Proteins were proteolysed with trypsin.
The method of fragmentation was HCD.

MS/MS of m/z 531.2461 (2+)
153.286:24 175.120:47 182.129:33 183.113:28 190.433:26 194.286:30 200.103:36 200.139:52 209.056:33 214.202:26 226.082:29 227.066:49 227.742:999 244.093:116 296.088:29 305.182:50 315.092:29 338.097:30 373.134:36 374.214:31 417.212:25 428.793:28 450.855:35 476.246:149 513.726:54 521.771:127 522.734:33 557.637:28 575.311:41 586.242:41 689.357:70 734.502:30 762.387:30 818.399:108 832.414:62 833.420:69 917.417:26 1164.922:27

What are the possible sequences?
DQENVGNASK
How sure: confident, 99%
Close rivals: none close

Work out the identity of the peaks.
305.18 y3
476.25 y5
575.31 y6
689.36 y7
818.40 y8
244.09 b2
373.13 b3
586.24 b5
226.08 b2-H2O
227.07 b2-NH3
522.73 prec-NH3 2+